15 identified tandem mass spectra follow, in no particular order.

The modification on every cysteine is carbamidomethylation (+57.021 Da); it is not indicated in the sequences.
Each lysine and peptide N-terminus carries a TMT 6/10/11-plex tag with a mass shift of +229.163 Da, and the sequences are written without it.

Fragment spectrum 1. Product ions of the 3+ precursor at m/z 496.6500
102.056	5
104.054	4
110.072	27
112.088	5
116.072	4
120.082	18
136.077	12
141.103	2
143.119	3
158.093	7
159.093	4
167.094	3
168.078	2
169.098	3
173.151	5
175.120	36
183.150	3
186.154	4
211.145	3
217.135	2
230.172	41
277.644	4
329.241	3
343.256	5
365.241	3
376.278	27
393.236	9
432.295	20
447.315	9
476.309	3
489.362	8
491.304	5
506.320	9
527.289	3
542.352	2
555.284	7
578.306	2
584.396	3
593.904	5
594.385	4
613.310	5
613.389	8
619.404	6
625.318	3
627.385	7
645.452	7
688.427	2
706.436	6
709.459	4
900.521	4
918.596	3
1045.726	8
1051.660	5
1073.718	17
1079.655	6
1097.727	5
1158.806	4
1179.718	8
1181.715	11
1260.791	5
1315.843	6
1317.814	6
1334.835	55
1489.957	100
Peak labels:
110.072,imm. H
136.077,imm. Y
230.172,intact tag
365.241,a1+
376.278,y1+
393.236,b1+
489.362,y2+
506.320,b2+
619.404,b3+
645.452,y4+
688.427,b4-H2O+
706.436,b4+
900.521,b6+
Interpretation: YLLSHGVLK
Confidence: very high
Molecular formula: C65[13C]8H120N14[15N]2O16 | Calculated mass: 1486.9277 Da | Protein: Aconitate hydratase (acnA, Q0K8F1)

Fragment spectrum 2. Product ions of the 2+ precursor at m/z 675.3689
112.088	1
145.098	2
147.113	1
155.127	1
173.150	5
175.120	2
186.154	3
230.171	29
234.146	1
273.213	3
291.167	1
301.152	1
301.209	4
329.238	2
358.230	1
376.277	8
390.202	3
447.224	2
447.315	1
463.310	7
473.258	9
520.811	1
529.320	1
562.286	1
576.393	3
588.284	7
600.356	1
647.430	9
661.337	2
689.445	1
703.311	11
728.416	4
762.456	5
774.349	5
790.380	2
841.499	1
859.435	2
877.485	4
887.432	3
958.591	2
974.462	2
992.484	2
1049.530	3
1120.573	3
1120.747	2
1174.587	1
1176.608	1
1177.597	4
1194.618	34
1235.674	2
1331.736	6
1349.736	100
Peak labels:
230.171,intact tag
273.213,a1+
301.209,b1+
358.230,b2+
376.277,y1+
463.310,y2+
473.258,b3+
576.393,y3+
588.284,b4+
647.430,y4+
703.311,b5+
762.456,y5+
774.349,b6+
859.435,a7+
877.485,y6+
887.432,b7+
974.462,b8+
1049.530,y8+
1349.736,precursor+
Interpretation: AGDDDALSK
Confidence: very high
Molecular formula: C51[13C]8H98N12[15N]2O21 | Calculated mass: 1348.7240 Da | Protein: Pilus assembly protein PilY (pilY1, Q0KEK2)

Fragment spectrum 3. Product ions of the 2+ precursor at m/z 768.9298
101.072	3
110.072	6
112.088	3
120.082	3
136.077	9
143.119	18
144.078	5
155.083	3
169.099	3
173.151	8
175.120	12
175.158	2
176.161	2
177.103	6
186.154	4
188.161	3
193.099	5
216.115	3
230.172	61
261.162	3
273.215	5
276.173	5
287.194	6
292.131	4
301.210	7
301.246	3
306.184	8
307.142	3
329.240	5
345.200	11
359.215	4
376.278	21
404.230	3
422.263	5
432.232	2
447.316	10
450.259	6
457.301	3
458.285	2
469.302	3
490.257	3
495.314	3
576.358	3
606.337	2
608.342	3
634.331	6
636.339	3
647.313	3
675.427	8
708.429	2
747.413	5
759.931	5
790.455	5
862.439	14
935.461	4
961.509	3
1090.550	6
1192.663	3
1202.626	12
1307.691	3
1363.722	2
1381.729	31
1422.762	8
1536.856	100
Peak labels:
230.172,intact tag
345.200,b1+
376.278,y1+
432.232,b2+
447.316,y2+
576.358,y3+
606.337,a4+
634.331,b4+
675.427,y4+
747.413,b5+
759.931,precursor-H2O++
790.455,y5+
862.439,b6+
961.509,b7+
1090.550,b8+
1192.663,y9+
1536.856,precursor+
Interpretation: DSTTIDVEAK
Confidence: very high
Molecular formula: C60[13C]8H115N13[15N]2O24 | Calculated mass: 1535.8448 Da | Protein: Sec-independent protein translocase protein TatA (tatA, Q0K698)

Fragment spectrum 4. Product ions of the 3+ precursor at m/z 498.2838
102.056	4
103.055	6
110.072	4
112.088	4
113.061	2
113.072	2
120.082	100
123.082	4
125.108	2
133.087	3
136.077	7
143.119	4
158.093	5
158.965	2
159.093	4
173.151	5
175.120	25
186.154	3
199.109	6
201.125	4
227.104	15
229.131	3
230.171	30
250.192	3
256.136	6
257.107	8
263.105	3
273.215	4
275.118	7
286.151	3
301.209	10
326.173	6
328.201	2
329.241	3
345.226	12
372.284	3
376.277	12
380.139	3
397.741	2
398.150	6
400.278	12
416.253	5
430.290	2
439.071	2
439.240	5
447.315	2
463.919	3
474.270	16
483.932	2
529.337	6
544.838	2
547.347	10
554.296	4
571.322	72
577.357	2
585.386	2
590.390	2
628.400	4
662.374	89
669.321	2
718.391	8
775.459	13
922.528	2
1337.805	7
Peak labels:
102.056,imm. E
112.088,imm. R-NH3
120.082,imm. F
158.093,y1-NH3+
175.120,y1+
199.109,int(PE-CO)
227.104,int(PE)
229.131,y2-NH3+
230.171,intact tag
263.105,int(FD)
273.215,a1+
301.209,b1+
326.173,int(PEV)
328.201,y3-NH3+
345.226,y3+
372.284,a2+
400.278,b2+
474.270,y4+
529.337,b3-H2O+
547.347,b3+
554.296,y5-NH3+
571.322,y5+
662.374,b4+
718.391,y6+
775.459,b5+
922.528,b6+
Interpretation: AVFDIFPEVAR
Confidence: very high
Molecular formula: C68[13C]4H110N15[15N]O18 | Calculated mass: 1491.8289 Da | Protein: DGQHR domain-containing protein (H16_A3233, Q0K6R3)

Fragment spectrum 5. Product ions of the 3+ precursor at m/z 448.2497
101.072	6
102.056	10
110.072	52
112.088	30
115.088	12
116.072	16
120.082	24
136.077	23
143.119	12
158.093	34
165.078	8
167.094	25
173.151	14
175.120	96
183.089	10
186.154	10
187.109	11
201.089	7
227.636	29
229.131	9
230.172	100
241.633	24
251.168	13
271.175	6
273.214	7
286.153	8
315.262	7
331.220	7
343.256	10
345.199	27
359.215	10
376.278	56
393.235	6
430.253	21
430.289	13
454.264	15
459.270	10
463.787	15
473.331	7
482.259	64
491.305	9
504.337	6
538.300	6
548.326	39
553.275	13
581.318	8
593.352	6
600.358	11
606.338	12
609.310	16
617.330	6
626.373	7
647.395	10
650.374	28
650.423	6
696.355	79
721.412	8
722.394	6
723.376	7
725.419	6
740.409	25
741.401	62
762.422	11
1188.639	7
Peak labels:
110.072,imm. H
230.172,intact tag
241.633,b2++
345.199,b1+
376.278,y1+
454.264,a2+
482.259,b2+
491.305,y2+
548.326,y3+
647.395,y4+
696.355,b4+
762.422,y5+
Interpretation: DHVDVGDK
Confidence: very high
Molecular formula: C52[13C]8H97N13[15N]2O19 | Calculated mass: 1341.7294 Da | Protein: Serine--tRNA ligase (serS, Q0KDK9)

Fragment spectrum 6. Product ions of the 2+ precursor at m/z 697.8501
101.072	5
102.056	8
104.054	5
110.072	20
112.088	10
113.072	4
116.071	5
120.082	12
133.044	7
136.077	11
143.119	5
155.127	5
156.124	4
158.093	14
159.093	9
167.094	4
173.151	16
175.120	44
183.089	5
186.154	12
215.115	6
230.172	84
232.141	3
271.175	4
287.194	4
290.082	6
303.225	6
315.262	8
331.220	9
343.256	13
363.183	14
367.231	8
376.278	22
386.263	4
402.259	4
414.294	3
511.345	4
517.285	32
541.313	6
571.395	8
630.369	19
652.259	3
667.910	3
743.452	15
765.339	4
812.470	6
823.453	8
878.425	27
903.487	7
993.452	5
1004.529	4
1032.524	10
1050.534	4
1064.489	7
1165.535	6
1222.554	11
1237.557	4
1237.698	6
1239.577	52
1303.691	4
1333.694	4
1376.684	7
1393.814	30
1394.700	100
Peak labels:
102.056,imm. E
104.054,imm. M
112.088,imm. R-NH3
133.044,imm. C(cam)
158.093,y1-NH3+
175.120,y1+
215.115,y2-NH3+
230.172,intact tag
232.141,y2+
303.225,a1+
331.220,b1+
363.183,y3+
402.259,b2+
517.285,b3+
630.369,b4+
652.259,y5+
743.452,b5+
765.339,y6+
878.425,y7+
903.487,b6+
993.452,y8+
1004.529,a7+
1032.524,b7+
1064.489,y9+
1394.700,precursor+
Interpretation: TADLLCEMGR
Confidence: very high
Molecular formula: C54[13C]4H100N15[15N]O19S2 | Calculated mass: 1393.6897 Da | Protein: 3-hydroxyacyl-CoA dehydrogenase (H16_A1526, Q0KBG3)

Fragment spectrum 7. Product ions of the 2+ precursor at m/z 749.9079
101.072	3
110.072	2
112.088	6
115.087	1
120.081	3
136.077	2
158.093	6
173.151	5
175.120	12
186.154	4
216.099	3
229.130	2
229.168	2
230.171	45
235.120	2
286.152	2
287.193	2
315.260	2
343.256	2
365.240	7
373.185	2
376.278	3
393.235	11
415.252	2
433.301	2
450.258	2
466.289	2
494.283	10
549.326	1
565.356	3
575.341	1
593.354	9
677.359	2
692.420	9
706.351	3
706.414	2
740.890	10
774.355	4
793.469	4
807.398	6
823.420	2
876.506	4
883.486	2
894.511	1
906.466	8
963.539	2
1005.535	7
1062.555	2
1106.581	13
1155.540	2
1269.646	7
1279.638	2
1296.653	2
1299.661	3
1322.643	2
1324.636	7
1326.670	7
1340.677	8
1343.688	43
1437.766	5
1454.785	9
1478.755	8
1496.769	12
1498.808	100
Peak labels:
101.072,imm. Q
112.088,imm. R-NH3
136.077,imm. Y
158.093,y1-NH3+
175.120,y1+
216.099,int(SGA)
229.130,y2-NH3+
230.171,intact tag
286.152,y3-NH3+
365.240,a1+
373.185,y4-NH3+
393.235,b1+
466.289,a2+
494.283,b2+
565.356,a3+
575.341,b3-H2O+
593.354,b3+
692.420,b4+
706.351,y7+
793.469,b5+
807.398,y8+
876.506,b6-H2O+
894.511,b6+
906.466,y9+
963.539,b7-H2O+
1005.535,y10+
1106.581,y11+
1498.808,precursor+
Interpretation: YTVVTTSQSGAR
Confidence: very high
Molecular formula: C61[13C]4H108N17[15N]O22 | Calculated mass: 1497.7990 Da | Protein: Hypothetical periplasmic protein (H16_A3248, Q0K6P8)

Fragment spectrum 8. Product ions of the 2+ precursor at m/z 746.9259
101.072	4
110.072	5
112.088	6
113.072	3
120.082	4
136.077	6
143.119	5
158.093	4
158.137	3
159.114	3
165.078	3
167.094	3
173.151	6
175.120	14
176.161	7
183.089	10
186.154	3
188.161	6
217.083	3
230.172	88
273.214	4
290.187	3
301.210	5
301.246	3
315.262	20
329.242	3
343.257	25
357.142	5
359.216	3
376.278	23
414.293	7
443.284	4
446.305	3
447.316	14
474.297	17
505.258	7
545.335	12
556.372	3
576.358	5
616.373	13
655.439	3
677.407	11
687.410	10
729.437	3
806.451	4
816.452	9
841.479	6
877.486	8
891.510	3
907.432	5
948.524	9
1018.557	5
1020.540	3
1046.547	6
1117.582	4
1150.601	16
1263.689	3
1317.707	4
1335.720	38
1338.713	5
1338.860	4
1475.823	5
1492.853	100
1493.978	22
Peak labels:
230.172,intact tag
315.262,a1+
343.257,b1+
376.278,y1+
446.305,a2+
447.316,y2+
474.297,b2+
545.335,b3+
576.358,y3+
616.373,b4+
677.407,y4+
687.410,b5+
806.451,y5+
816.452,b6+
877.486,y6+
948.524,y7+
1046.547,b8+
1117.582,b9+
1150.601,y9+
1492.853,precursor+
Interpretation: IMAAAETEAK
Confidence: very high
Molecular formula: C59[13C]8H115N13[15N]2O20S | Calculated mass: 1491.8373 Da

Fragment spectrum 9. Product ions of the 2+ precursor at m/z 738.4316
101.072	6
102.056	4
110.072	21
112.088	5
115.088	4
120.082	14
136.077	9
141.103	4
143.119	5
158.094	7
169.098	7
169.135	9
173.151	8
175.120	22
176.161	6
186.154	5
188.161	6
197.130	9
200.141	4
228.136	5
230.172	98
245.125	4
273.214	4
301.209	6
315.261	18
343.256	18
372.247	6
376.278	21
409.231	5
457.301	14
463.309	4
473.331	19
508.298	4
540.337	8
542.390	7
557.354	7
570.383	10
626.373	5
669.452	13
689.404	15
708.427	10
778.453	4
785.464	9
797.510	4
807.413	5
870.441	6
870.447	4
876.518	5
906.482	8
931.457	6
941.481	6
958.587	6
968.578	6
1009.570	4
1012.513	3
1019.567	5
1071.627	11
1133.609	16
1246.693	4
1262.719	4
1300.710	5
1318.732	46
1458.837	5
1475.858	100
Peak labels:
101.072,imm. Q
112.088,imm. R-NH3
120.082,imm. F
158.094,y1-NH3+
175.120,y1+
230.172,intact tag
245.125,y2-NH3+
315.261,a1+
343.256,b1+
457.301,b2+
542.390,a3+
570.383,b3+
669.452,b4+
797.510,b5+
807.413,y7+
906.482,y8+
968.578,b7+
1019.567,y9+
1133.609,y10+
1475.858,precursor+
Interpretation: INIVQGNFVSR
Confidence: very high
Molecular formula: C63[13C]4H111N18[15N]O18 | Calculated mass: 1474.8459 Da | Protein: Outer membrane protein assembly factor BamE (bamE, Q0K704)

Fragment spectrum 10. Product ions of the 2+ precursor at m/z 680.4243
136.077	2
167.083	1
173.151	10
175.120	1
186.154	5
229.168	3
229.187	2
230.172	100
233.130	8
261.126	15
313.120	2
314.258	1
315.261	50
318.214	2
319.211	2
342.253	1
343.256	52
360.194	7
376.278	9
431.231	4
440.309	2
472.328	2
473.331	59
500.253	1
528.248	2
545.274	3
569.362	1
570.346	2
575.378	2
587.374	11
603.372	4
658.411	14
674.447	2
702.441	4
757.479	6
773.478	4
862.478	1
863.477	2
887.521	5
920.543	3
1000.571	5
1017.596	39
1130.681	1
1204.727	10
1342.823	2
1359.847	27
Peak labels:
136.077,imm. Y
230.172,intact tag
233.130,int(PY-CO)
261.126,int(PY)
315.261,a1+
343.256,b1+
360.194,int(PYV)
376.278,y1+
431.231,int(PYVA)
440.309,b2+
473.331,y2+
545.274,int(PYVAN)
569.362,y3-H2O+
570.346,y3-NH3+
575.378,a3+
587.374,y3+
603.372,b3+
658.411,y4+
674.447,a4+
702.441,b4+
757.479,y5+
773.478,b5+
887.521,b6+
920.543,y6+
1000.571,y7-NH3+
1017.596,y7+
1359.847,precursor+
Interpretation: IPYVANPK
Confidence: very high
Molecular formula: C59[13C]8H108N12[15N]2O15 | Calculated mass: 1358.8328 Da | Protein: Glutamine synthetase (glnA1, Q0K990)

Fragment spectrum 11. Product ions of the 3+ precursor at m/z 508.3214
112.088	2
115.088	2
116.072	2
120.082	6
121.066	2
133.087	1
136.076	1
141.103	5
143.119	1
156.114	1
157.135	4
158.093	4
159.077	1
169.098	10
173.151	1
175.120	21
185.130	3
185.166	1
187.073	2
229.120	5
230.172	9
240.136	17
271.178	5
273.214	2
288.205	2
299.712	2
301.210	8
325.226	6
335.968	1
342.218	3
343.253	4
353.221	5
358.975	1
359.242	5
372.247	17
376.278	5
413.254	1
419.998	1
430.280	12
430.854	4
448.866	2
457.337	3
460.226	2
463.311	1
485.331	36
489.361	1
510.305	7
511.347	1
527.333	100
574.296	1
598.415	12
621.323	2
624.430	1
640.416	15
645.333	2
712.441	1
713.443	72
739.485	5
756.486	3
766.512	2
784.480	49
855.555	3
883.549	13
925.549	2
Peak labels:
112.088,imm. R-NH3
141.103,int(PA-CO)
157.135,int(AL-CO)
158.093,y1-NH3+
159.077,int(DA-CO)
169.098,int(PA)
175.120,y1+
185.130,int(AL)
187.073,int(DA)
229.120,int(ID)
230.172,intact tag
240.136,int(PAA)
271.178,y2-NH3+
273.214,a1+
288.205,y2+
301.210,b1+
342.218,y3-NH3+
353.221,int(IPAA)
359.242,y3+
372.247,b2+
413.254,y4-NH3+
430.280,y4+
457.337,a3+
485.331,b3+
510.305,y5-NH3+
527.333,y5+
598.415,b4+
640.416,y6+
713.443,b5+
739.485,y7+
756.486,a6+
784.480,b6+
855.555,a7+
883.549,b7+
925.549,y9+
Interpretation: AALIDAVIPAAIR
Confidence: very high
Molecular formula: C67[13C]4H124N17[15N]O18 | Calculated mass: 1521.9446 Da | Protein: Glycine dehydrogenase (decarboxylating) (gcvP, Q0K5P3)

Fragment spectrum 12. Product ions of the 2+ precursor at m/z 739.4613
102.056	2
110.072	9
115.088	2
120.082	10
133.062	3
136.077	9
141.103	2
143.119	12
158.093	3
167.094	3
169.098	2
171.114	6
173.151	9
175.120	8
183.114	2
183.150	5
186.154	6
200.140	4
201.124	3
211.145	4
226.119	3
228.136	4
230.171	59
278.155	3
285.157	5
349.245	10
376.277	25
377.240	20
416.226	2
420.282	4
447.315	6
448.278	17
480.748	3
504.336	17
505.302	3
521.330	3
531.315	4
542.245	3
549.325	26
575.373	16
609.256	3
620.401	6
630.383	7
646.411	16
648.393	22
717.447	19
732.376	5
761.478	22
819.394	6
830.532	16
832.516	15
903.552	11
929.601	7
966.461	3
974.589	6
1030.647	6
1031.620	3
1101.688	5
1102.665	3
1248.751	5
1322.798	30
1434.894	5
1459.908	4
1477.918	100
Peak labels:
120.082,imm. F
183.114,int(TV-H2O)
201.124,int(TV)
230.171,intact tag
349.245,a1+
376.277,y1+
377.240,b1+
420.282,a2+
447.315,y2+
448.278,b2+
504.336,y3+
521.330,a3+
531.315,b3-H2O+
549.325,b3+
575.373,y4+
620.401,a4+
630.383,b4-H2O+
646.411,y5+
648.393,b4+
717.447,y6+
761.478,b5+
830.532,y7+
832.516,b6+
903.552,b7+
929.601,y8+
974.589,b8+
1030.647,y9+
1031.620,b9+
1101.688,y10+
1477.918,precursor+
Interpretation: FATVLAAAGAK
Confidence: very high
Molecular formula: C63[13C]8H118N14[15N]2O17 | Calculated mass: 1476.9070 Da | Protein: SDR family oxidoreductase (H16_A1325, Q0KC06)

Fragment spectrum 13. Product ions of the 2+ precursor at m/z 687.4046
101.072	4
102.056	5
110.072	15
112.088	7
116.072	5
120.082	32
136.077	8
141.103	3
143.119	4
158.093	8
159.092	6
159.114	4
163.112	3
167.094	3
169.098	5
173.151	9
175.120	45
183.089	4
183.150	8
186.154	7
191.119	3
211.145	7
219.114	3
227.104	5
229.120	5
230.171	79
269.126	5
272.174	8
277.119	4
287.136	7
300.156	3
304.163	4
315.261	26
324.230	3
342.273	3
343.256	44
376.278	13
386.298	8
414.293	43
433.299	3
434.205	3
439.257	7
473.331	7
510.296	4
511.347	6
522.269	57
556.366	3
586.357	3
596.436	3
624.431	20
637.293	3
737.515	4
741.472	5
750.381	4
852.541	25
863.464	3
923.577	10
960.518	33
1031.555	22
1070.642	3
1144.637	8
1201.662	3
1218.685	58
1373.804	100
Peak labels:
102.056,imm. E
112.088,imm. R-NH3
120.082,imm. F
141.103,int(AP-CO)
158.093,y1-NH3+
169.098,int(AP)
175.120,y1+
183.150,int(PI-CO)
191.119,int(AF-CO)
211.145,int(PI)
219.114,int(AF)
229.120,int(LD)
230.171,intact tag
277.119,int(FE)
287.136,y2-NH3+
300.156,int(LDA)
304.163,y2+
315.261,a1+
324.230,int(PIL)
343.256,b1+
386.298,a2+
414.293,b2+
434.205,y3-NH3+
439.257,int(PILD)
510.296,int(PILDA)
511.347,b3+
522.269,y4+
596.436,a4+
624.431,b4+
637.293,y5+
737.515,b5+
750.381,y6+
852.541,b6+
863.464,y7+
923.577,b7+
960.518,y8+
1031.555,y9+
1070.642,b8+
1373.804,precursor+
Interpretation: LAPILDAFER
Confidence: very high
Molecular formula: C61[13C]4H105N14[15N]O17 | Calculated mass: 1372.7917 Da | Protein: ATP phosphoribosyltransferase (hisG, Q0K686)

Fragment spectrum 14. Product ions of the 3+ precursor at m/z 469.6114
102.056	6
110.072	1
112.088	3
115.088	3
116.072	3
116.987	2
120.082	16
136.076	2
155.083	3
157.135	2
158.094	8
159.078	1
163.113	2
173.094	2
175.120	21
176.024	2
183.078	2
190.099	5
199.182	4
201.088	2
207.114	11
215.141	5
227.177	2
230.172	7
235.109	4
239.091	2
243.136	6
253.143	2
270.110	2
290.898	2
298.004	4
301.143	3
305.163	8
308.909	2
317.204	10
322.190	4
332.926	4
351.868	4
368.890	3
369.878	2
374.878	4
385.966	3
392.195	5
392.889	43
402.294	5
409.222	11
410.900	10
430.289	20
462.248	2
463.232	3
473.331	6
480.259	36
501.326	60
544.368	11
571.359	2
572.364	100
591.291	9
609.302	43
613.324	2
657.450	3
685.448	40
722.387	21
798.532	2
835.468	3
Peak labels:
102.056,imm. E
112.088,imm. R-NH3
120.082,imm. F
158.094,y1-NH3+
159.078,int(AS)
173.094,int(EA-CO)
175.120,y1+
183.078,int(EA-H2O)
199.182,int(LL-CO)
201.088,int(EA)
207.114,int(SF-CO)
215.141,int(LE-CO)
227.177,int(LL)
230.172,intact tag
235.109,int(SF)
243.136,int(LE)
305.163,y2-NH3+
317.204,b1+
322.190,y2+
392.195,y3-NH3+
402.294,a2+
409.222,y3+
430.289,b2+
462.248,y4-H2O+
463.232,y4-NH3+
473.331,a3+
480.259,y4+
501.326,b3+
544.368,a4+
572.364,b4+
591.291,y5-H2O+
609.302,y5+
657.450,a5+
685.448,b5+
722.387,y6+
798.532,b6+
835.468,y7+
Interpretation: SLAALLEASFR
Confidence: very high
Molecular formula: C61[13C]4H108N15[15N]O18 | Calculated mass: 1405.8132 Da | Protein: Long-chain-fatty-acid--CoA ligase (fadD3, Q0K6K9)

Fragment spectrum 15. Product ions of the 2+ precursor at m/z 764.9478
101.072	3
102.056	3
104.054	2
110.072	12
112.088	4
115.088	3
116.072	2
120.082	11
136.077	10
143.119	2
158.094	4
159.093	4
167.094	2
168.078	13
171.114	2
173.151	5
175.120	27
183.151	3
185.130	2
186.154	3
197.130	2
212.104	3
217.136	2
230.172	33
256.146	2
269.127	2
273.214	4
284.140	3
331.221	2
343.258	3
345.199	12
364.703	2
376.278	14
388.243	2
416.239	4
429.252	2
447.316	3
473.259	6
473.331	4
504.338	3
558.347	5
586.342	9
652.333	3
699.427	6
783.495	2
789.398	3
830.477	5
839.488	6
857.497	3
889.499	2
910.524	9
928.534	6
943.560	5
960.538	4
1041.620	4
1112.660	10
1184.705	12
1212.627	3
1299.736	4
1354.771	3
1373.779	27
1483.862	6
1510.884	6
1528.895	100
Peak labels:
102.056,imm. E
112.088,imm. R-NH3
158.094,y1-NH3+
175.120,y1+
230.172,intact tag
345.199,b1+
388.243,a2+
416.239,b2+
473.259,b3+
558.347,a4+
586.342,b4+
699.427,b5+
830.477,y8+
839.488,b7-H2O+
857.497,b7+
910.524,b8-H2O+
928.534,b8+
943.560,y9+
1041.620,b9+
1112.660,b10+
1184.705,y12+
1528.895,precursor+
Interpretation: DAGLLGTALALER
Confidence: very high
Molecular formula: C64[13C]4H118N17[15N]O21 | Calculated mass: 1527.8823 Da

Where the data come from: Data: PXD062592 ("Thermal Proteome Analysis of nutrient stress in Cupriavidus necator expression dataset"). The sample analysed here came from Cupriavidus necator H16. Cells lysed in urea or heated over a 30–100 °C gradient then lysed; tryptic digestion, TMT-10plex labelling for thermal profiling; nano-LC C18, 300 min gradient; Q Exactive positive mode, top-12 DDA HCD; MaxQuant search. enzyme=trypsin. Instrument of acquisition: Q Exactive. Fragment peaks have been charge-reduced to 1+ wherever their charge could be determined.